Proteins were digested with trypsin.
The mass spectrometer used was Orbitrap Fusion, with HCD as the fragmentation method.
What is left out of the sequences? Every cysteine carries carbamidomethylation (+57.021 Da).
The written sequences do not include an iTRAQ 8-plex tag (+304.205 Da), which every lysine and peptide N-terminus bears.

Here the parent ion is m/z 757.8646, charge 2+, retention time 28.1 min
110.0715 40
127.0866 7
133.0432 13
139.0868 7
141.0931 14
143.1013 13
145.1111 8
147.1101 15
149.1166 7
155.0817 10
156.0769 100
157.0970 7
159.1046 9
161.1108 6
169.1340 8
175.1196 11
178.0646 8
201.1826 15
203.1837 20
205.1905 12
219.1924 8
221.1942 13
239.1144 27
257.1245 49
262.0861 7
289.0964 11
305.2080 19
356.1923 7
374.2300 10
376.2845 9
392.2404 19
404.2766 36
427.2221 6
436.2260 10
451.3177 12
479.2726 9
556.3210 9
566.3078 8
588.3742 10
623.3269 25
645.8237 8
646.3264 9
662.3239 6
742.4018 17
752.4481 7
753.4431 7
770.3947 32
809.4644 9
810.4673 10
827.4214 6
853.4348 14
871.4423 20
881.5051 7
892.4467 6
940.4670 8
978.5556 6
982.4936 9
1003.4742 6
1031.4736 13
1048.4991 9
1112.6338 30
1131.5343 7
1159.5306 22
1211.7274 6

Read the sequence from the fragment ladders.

For the precursor at m/z 757.8646 in charge state 2+, the neutral mass is 1513.715 Da.

y fragments, read from the C-terminus, starting with one water and one proton (19.018):
y1 156.0769: +137.0591 = H
y2 257.1245: +101.0476 = T
y3 356.1923: +99.0678 = V
MH+ exceeds the last y ion by 1158.53, corresponding to an open gap

b ladder from the N-terminus, baseline proton = 1.007:
b1 392.2404: +391.2331 = S with the terminal +304.21
b2 479.2726: +87.0322 = S
b3 566.3078: +87.0352 = S
b4 623.3269: +57.0191 = G
b5 770.3947: +147.0678 = F
b6 871.4423: +101.0476 = T
b7 1031.4736: +160.0313 = C(+57.02)
b8 1159.5306: +128.0570 = Q
From the last b ion to the whole peptide (MH+, less water): 337.18 = an open gap

The spectrum is assigned to SSSGFTCQVTH, calculated mass 1513.714 Da.

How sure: secure, 99%
Fragment ions: y1 = 156.0769; y2 = 257.1245; y3 = 356.1923; b1 = 392.2404; b2 = 479.2726; b3 = 566.3078; b4 = 623.3269; b5 = 770.3947; b6 = 871.4423; b7 = 1031.4736; b8 = 1159.5306; y2-18 = 239.1144; b6-18 = 853.4348; a5 = 742.4018; a7 = 1003.4742; a8 = 1131.5343; int(TC) = 262.0861; int(CQ) = 289.0964; imm. H = 110.0715; imm. C(cam) = 133.0432